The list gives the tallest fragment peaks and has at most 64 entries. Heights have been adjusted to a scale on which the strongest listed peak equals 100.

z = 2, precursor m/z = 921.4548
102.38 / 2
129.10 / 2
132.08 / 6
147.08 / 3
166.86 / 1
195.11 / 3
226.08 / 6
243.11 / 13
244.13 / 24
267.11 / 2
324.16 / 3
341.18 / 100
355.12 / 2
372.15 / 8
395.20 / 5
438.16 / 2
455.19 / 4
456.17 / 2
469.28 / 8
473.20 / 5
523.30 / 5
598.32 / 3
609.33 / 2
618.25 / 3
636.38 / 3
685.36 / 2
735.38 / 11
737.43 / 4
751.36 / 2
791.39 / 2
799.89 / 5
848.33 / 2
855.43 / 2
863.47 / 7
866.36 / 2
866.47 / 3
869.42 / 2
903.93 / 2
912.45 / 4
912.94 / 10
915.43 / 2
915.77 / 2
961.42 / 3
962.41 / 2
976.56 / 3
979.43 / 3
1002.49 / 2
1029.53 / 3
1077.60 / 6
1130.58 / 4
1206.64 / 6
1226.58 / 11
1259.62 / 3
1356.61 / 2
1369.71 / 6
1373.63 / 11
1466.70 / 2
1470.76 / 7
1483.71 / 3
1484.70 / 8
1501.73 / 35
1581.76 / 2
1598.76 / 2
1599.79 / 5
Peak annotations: y1 147.08; y2 244.13; y3 341.18; y4 469.28; y5 598.32; y6 735.38; y7 863.47; y8 976.56; y9 1077.60; y10 1206.64; y11 1369.71; y11++ 685.36; y12 1470.76; y13 1599.79; b2 243.11; b3 372.15; b4 473.20; b8 979.43; b11 1373.63; b12 1501.73; b12++ 751.36; b13++ 799.89; y3-NH3 324.16; y14-H2O++ 855.43; b2-NH3 226.08; b3-NH3 355.12; b4-H2O 455.19; b4-NH3 456.17; b5-H2O 618.25; b7-H2O 848.33; b8-H2O 961.42; b8-NH3 962.41; b10-H2O 1226.58; b11-NH3 1356.61; b12-H2O 1483.71; b12-NH3 1484.70; b13-NH3 1581.76; precursor-H2O++ 912.45; precursor-NH3++ 912.94; internal-PP 195.11; internal-HE 267.11; internal-KHE 395.20; internal-KHEK 523.30
Likeliest peptide: NQETYETLKHEKPPQ
Conf.: 99%
Modifications: none
Monoisotopic mass: 1840.8955 Da
Intensity explained: 88%
Cleavages seen: 13 of 14
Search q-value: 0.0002
Source protein: High affinity immunoglobulin epsilon receptor subunit gamma (FCER1G, P30273)
Protein's organism: Homo sapiens
Neutral mass: 1840.895 Da

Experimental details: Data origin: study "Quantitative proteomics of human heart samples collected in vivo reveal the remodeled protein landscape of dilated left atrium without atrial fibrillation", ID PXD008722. Organism(s): Homo sapiens. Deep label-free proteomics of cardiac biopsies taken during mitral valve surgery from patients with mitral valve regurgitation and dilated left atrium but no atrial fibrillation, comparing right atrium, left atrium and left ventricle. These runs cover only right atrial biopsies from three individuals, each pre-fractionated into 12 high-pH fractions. Recorded for this sample: material: right atrium biopsy; clinical group: mitral valve regurgitation; fraction: 3. Proteolysis: trypsin. The fragmentation method was HCD, and the measurements were made on Q Exactive.